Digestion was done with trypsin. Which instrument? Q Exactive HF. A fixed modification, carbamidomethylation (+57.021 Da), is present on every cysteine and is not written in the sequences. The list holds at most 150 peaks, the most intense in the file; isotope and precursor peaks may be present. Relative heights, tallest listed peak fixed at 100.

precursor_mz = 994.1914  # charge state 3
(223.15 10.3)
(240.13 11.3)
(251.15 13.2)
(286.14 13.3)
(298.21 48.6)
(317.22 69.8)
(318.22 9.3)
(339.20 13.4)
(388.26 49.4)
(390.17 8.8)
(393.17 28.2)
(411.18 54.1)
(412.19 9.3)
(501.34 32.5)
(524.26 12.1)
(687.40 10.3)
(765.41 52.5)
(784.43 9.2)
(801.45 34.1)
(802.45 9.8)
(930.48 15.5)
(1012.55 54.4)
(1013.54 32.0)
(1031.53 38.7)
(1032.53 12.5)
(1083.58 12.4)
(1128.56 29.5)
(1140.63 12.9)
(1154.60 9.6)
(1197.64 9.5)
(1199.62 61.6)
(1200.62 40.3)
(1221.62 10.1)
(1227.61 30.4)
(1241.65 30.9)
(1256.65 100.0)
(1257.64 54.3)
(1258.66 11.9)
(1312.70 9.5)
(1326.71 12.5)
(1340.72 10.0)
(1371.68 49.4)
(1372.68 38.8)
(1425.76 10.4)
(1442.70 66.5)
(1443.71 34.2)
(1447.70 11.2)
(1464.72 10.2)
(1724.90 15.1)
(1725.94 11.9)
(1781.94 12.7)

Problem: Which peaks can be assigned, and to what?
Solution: 317.22 [y3], 388.26 [y4], 501.34 [y5], 687.40 [y7], 801.45 [y8], 930.48 [y9], 1031.53 [y10], 1199.62 [y12], 1256.65 [y13], 1371.68 [y14], 1442.70 [y15], 298.21 [b3], 784.43 [b8], 1012.55 [b10], 1140.63 [b11], 1197.64 [b12], 1326.71 [b13], 1425.76 [b14], 1724.90 [b17], 1781.94 [b18], 1013.54 [y10-H2O], 286.14 [internal GEV], 318.22 [y3 isotope], 802.45 [y8 isotope], 1032.53 [y10 isotope], 1200.62 [y12 isotope], 1257.64 [y13 isotope], 1258.66 [y13 2nd isotope], 1372.68 [y14 isotope], 1443.71 [y15 isotope]

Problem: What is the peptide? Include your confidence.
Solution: VVVSAGDRVEKGEVIADGPATENGELALGK (0.99)

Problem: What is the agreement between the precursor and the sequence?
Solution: m/z calculated: 994.1910. Resulting error: +0.4 ppm.

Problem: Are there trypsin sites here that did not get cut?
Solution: 2; cleavage was missed after R8 and K11.